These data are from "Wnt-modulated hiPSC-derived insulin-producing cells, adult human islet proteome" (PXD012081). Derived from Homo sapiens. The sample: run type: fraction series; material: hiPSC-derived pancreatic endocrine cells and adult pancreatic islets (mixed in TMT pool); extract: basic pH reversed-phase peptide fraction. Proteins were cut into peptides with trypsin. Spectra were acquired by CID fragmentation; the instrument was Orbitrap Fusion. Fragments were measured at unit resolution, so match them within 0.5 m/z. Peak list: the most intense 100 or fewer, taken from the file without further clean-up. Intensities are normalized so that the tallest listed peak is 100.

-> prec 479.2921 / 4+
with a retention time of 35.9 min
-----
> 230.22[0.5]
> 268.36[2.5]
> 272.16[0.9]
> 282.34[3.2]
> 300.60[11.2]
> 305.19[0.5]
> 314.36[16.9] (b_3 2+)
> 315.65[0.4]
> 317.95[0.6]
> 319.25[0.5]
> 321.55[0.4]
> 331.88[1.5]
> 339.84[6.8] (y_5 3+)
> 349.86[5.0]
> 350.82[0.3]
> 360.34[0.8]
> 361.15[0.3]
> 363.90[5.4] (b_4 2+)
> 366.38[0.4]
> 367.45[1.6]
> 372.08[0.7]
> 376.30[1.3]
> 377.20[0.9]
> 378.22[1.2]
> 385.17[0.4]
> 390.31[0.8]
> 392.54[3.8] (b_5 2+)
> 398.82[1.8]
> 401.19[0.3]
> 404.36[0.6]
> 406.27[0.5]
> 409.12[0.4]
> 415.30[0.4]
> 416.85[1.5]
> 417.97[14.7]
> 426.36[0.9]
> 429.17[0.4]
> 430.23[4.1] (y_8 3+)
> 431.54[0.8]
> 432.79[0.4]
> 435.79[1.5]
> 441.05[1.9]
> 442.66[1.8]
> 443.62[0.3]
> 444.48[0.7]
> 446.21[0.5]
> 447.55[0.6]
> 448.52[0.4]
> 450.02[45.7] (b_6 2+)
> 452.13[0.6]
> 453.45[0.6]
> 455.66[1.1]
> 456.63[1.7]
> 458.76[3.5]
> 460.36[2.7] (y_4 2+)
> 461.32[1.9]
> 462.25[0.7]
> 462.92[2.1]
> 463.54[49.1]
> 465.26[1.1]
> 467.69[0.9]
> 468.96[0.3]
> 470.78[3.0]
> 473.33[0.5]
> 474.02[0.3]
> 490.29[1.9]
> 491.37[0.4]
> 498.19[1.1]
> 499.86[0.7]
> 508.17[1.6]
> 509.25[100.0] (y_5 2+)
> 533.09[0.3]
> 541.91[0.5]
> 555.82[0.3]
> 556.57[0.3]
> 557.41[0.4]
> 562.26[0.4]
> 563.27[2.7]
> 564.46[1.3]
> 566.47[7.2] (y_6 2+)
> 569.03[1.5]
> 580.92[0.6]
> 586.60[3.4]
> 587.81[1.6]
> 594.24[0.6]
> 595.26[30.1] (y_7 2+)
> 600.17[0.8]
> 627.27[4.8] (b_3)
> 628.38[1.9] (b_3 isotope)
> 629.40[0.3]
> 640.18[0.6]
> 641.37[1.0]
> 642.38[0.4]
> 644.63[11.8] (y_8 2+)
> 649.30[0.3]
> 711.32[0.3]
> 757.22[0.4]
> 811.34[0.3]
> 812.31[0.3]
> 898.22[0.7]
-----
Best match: [+229.1629]-M[+15.9949]LHVGDPSVK[+229.1629]K[+229.1629] - 99%
Explained intensity: 60%; Observed mass: 1913.139 Da